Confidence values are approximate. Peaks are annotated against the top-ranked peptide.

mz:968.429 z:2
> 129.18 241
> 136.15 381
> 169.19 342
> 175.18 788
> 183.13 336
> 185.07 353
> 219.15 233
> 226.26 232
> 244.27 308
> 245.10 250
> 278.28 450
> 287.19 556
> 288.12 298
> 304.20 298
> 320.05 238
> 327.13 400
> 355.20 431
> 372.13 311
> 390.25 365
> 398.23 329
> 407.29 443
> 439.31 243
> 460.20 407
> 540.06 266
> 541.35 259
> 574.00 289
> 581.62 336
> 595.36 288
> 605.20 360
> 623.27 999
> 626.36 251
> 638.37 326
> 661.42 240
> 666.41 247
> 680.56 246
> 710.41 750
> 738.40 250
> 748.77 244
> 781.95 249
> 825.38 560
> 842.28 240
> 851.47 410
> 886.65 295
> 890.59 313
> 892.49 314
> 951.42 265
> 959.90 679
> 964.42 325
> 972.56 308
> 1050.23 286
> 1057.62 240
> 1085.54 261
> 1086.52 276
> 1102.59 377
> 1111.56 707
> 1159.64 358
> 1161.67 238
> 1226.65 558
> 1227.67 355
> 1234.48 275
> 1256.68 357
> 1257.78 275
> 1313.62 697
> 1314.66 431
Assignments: 175.18 -> y1 | 278.28 -> y2 | 407.29 -> y3 | 623.27 -> y5 | 738.40 -> y6 | 851.47 -> y7 | 964.42 -> y8 | 1111.56 -> y9 | 1226.65 -> y10 | 304.20 -> b2 | 595.36 -> b4 | 710.41 -> b5 | 825.38 -> b6 | 972.56 -> b7 | 1085.54 -> b8 | 1313.62 -> b10 | 287.19 -> b2-NH3 | 439.31 -> a3 | 1057.62 -> a8 | 136.15 -> Imm-Y | 1227.67 -> y10 iso1 | 1314.66 -> b10 iso1
Likeliest peptide: FRYQDDFLLDESECR
Estimated probability: 99%
Modified residues: none
Chemical formula: C84H122N22O29S
Calculated mass: 1934.8469 Da
From protein: Serine/threonine-protein kinase DCLK1 (Dclk1, A0A8I5ZWQ8)
Taxon: Rattus norvegicus
Precursor neutral mass: 1934.843 Da
Order not fixed by the main ion series: F1-R2, Y3-Q4, E11-S12

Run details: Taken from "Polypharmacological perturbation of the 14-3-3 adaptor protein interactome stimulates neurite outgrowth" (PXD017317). Taxonomy: Rattus norvegicus. Recorded for this sample: material: cortical neuron lysate; time: 7 days in vitro; extract: GST-14-3-3 epsilon pull-down. The enzyme used for digestion was trypsin. Spectra were acquired on Orbitrap Fusion. MS2 resolution: low (0.5 m/z tolerance).